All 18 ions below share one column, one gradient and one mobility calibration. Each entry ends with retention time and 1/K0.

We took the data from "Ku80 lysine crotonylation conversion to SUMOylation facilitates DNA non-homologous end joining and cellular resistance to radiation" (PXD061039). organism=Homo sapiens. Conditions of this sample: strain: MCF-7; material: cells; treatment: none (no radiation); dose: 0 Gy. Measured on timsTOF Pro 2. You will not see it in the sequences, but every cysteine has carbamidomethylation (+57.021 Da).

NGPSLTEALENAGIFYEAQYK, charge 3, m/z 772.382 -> 1/K0 1.019, RT 78.0 min
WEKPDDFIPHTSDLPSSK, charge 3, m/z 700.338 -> 1/K0 0.910, RT 40.0 min
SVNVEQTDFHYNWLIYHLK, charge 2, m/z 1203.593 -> 1/K0 1.319, RT 58.2 min
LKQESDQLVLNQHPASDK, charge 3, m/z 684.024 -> 1/K0 0.934, RT 10.8 min
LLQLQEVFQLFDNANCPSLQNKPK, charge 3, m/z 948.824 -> 1/K0 1.026, RT 82.0 min
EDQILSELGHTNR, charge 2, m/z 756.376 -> 1/K0 1.059, RT 27.4 min
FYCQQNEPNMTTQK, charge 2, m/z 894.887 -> 1/K0 1.090, RT 13.9 min
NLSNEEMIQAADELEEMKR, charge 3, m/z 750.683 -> 1/K0 0.994, RT 54.1 min
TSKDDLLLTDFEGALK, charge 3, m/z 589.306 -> 1/K0 0.833, RT 62.3 min
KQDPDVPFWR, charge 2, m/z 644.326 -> 1/K0 0.932, RT 30.5 min
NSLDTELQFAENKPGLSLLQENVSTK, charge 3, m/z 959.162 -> 1/K0 1.050, RT 64.9 min
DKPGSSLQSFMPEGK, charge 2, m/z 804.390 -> 1/K0 1.067, RT 31.7 min
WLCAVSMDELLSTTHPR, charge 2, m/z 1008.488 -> 1/K0 1.306, RT 64.8 min
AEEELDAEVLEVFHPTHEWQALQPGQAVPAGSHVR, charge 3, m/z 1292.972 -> 1/K0 1.227, RT 67.7 min
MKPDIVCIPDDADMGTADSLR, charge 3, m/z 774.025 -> 1/K0 0.923, RT 50.4 min
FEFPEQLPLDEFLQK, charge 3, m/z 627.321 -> 1/K0 0.878, RT 82.5 min
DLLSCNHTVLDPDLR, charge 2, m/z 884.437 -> 1/K0 1.150, RT 46.6 min
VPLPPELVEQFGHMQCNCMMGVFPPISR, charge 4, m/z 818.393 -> 1/K0 1.045, RT 81.9 min